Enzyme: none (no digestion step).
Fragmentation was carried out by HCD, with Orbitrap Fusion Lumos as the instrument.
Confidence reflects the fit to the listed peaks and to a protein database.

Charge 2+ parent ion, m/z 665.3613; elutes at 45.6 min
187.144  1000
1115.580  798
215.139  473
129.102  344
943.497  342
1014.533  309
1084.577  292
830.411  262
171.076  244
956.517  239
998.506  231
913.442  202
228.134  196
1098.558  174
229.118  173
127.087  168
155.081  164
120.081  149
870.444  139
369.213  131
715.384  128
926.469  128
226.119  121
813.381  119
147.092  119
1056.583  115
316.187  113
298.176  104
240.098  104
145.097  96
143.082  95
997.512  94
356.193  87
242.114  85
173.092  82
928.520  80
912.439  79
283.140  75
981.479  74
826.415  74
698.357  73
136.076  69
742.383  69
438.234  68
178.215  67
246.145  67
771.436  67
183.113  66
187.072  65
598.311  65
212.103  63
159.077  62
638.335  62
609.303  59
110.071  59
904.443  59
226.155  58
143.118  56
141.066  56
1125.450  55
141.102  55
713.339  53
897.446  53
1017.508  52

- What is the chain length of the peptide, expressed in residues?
  12 amino acid residues.

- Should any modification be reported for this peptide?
  No modifications to list.

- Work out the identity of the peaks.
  {"145.097": "internal TA-CO", "155.081": "internal TA-H2O", "173.092": "internal TA", "187.144": "a2", "215.139": "b2", "228.134": "y2-H2O", "229.118": "y2-NH3", "246.145": "y2", "298.176": "b3-H2O", "316.187": "b3", "356.193": "y3-H2O", "369.213": "b4-H2O", "598.311": "b11-NH3++", "698.357": "y6-NH3", "715.384": "y6", "771.436": "b7", "813.381": "y7-NH3", "830.411": "y7", "926.469": "y8-NH3", "928.520": "a9", "943.497": "y8", "956.517": "b9", "997.512": "y9-NH3", "1014.533": "y9", "1056.583": "a10", "1084.577": "b10", "1098.558": "y10-NH3", "1115.580": "y10"}

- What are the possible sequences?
  TLTALDRGQQQV - firm